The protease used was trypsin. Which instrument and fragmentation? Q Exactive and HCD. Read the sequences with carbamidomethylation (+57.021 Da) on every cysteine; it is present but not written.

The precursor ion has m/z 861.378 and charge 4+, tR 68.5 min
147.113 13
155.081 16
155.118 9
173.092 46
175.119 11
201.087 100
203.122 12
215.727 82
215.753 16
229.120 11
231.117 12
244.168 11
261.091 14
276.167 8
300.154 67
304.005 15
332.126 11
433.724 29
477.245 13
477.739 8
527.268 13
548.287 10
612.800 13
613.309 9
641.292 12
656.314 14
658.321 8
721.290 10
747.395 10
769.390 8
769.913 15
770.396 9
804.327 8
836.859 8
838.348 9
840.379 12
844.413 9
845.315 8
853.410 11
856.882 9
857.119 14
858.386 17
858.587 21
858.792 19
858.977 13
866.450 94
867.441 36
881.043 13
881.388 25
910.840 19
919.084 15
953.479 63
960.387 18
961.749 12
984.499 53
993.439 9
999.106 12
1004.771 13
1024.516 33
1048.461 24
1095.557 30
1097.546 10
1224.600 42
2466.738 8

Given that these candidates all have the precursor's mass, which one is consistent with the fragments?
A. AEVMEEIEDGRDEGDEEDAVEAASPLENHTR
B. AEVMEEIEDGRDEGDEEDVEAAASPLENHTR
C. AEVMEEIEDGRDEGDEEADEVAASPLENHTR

Which one? A, AEVMEEIEDGRDEGDEEDAVEAASPLENHTR. Ion types: b and y; matched: 21 for A, 19 for B and 19 for C.

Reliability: 99%
Explained peaks: 173.092 -> a2+, 175.119 -> y1+, 201.087 -> b2+, 203.122 -> internal VM-CO, 229.120 -> internal EV, 231.117 -> internal VM, 261.091 -> internal ME, 276.167 -> y2+, 300.154 -> b3+, 433.724 -> y7++, 477.245 -> y8++, 527.268 -> y4+, 548.287 -> y10++, 612.800 -> y11++, 656.314 -> y5+, 769.390 -> y6+, 838.348 -> b15++, 856.882 -> precursor-H2O++++, 857.119 -> precursor-NH3++++, 866.450 -> y7+, 881.043 -> y24+++, 953.479 -> y8+, 961.749 -> y26+++, 1004.771 -> y27+++, 1024.516 -> y9+, 1048.461 -> y28+++, 1095.557 -> y10+, 1224.600 -> y11+